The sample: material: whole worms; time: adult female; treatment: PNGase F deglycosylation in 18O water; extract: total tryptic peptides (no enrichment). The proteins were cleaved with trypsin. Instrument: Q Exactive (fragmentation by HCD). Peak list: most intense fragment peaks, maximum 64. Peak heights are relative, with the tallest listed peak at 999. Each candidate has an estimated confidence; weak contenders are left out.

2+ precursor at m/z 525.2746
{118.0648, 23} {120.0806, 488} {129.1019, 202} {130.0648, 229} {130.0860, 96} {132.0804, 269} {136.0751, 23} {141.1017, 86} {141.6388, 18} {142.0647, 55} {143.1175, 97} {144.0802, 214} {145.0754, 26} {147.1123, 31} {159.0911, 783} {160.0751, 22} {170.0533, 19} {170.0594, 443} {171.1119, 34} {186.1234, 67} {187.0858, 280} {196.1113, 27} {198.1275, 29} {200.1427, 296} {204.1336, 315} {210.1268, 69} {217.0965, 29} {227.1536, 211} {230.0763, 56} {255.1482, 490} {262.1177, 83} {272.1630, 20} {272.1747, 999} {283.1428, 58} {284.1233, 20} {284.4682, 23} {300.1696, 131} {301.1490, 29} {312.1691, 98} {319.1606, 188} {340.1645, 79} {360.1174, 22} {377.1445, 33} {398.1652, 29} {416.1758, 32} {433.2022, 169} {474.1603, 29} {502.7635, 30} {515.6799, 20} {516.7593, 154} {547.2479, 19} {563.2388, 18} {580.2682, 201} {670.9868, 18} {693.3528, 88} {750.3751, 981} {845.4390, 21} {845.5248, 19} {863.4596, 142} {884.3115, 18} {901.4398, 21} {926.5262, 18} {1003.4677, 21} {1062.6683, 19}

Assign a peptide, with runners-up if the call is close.
1. WIGLFNDGK 0.99

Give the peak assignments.
120.0806 → immonium F
129.1019 → y1-H2O
130.0860 → y1-NH3
143.1175 → int. IG-CO
147.1123 → y1
159.0911 → immonium W
171.1119 → int. IG
186.1234 → y2-H2O
204.1336 → y2
230.0763 → int. ND
262.1177 → int. FN
272.1747 → a2
300.1696 → b2
301.1490 → y3-H2O
319.1606 → y3
377.1445 → int. FND
416.1758 → y4-NH3
433.2022 → y4
516.7593 → precursor-NH3++
563.2388 → y5-NH3
580.2682 → y5
693.3528 → y6
750.3751 → y7
863.4596 → y8

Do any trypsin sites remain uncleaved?
None were missed.